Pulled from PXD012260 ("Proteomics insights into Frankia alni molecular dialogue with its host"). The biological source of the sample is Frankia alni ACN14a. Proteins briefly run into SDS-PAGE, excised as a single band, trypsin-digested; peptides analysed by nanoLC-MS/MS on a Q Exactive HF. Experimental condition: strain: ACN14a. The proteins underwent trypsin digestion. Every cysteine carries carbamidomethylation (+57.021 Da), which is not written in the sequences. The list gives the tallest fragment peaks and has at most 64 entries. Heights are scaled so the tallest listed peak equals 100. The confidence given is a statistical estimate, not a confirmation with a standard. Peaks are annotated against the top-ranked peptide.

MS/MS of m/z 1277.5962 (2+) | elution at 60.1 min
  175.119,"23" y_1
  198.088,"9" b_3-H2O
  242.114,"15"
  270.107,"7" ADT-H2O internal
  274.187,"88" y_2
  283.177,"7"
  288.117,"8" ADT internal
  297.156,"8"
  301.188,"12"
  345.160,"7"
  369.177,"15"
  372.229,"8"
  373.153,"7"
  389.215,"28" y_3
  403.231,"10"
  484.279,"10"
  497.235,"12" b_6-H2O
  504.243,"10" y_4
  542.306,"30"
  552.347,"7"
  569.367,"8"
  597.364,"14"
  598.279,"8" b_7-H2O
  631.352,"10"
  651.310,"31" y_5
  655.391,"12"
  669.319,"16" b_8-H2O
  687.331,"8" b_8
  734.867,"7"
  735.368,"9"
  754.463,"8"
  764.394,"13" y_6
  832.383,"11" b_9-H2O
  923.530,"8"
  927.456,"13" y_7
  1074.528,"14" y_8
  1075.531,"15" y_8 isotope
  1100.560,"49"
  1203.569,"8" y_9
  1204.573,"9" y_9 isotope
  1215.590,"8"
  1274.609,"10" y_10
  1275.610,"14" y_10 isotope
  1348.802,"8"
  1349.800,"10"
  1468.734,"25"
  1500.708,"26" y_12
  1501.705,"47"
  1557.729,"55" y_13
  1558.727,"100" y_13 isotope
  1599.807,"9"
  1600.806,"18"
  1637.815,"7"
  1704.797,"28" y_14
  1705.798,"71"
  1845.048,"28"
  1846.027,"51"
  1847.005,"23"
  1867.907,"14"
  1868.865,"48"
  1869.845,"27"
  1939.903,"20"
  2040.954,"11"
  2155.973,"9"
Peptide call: GTGIADTAYFGPEAEFYIFDDVR (99%)
PTMs: none; Chemical formula: C118H164N26O38; Monoisotopic mass: 2553.1700 Da; Explained intensity: 45%; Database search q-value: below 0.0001; From protein: Glutamine synthetase (glnA, Q0RFE4); Precursor neutral mass: 2553.178 Da